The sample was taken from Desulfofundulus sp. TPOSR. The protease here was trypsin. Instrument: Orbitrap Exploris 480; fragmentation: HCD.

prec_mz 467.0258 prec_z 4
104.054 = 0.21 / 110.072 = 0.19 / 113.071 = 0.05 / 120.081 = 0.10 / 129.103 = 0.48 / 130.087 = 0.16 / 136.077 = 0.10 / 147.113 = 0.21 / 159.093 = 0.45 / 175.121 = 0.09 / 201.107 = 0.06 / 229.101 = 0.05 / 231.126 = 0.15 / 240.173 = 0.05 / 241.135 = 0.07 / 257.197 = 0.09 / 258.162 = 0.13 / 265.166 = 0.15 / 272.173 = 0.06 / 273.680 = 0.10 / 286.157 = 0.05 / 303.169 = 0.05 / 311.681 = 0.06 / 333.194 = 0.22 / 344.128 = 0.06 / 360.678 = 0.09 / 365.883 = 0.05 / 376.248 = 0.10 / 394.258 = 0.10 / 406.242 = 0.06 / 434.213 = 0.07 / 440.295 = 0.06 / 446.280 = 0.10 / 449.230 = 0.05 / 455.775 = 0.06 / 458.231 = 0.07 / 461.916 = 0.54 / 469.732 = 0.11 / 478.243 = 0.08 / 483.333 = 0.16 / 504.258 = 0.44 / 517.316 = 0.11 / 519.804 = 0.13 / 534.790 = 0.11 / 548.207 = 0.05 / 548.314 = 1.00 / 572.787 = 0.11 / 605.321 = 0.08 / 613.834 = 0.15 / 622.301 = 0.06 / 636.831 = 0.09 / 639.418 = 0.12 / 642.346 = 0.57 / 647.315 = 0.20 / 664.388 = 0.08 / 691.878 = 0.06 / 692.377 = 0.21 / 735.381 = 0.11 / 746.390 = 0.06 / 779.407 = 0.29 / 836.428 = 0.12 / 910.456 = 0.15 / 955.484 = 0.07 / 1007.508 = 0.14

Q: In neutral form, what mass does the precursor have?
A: 1864.074 Da. Working: subtract the proton mass 1.00728 from the m/z, then multiply by 4.

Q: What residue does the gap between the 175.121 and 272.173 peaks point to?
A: Between the peaks lies a gap of 97.052, matching proline (P), for which the residue mass is 97.053.

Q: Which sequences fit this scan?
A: AKAVLVGMGGAVHVFRPR (0.99)

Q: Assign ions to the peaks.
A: 548.31 -> y10++ | 642.35 -> y12++ | 104.05 -> imm M | 110.07 -> imm H | 483.33 -> b5 | 613.83 -> y11++ | 519.80 -> y9++ | 639.42 -> b7 | 120.08 -> imm F | 175.12 -> y1 | 605.32 -> y11-NH3++ | 272.17 -> y2 | 406.24 -> y6++ | 455.78 -> y7++ | 691.88 -> y13++ | 365.88 -> y10+++

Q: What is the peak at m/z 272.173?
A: m/z 272.173 corresponds to y2, i.e. the last 2 residues (PR), charge 1+.

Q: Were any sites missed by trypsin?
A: Cleavage did not occur after K2; the total is 1.